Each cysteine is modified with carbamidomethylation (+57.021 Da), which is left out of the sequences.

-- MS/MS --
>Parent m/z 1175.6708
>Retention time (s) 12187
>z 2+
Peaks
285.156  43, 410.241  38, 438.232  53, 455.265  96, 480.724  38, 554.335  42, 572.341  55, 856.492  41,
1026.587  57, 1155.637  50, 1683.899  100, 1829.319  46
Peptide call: GNLVAVISDGTAILGLGNLGPLASK (confidence 90%)
Mods: none; Molecular formula: C104H180N28O33; Error: +0.1 ppm; Explained intensity: 74%; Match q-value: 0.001; Protein match: NADP-dependent malic enzyme (PA5046, Q9HUD3); Protein's organism: Pseudomonas aeruginosa
Peak assignments: 572.34 = y6 | 856.49 = y9 | 1026.59 = y11 | 1683.90 = y18 | 285.16 = b3 | 455.27 = b5 | 554.34 = b6 | 438.23 = b5-NH3

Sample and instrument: The specimen is from Pseudomonas aeruginosa PAO1. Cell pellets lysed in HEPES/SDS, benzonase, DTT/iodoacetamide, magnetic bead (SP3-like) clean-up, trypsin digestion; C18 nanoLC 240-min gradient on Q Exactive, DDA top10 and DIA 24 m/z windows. Sample details: material: cells; medium: M9 minimal medium; time: 16 h (mid-log phase). Enzyme: trypsin. The instrument in this experiment was Q Exactive.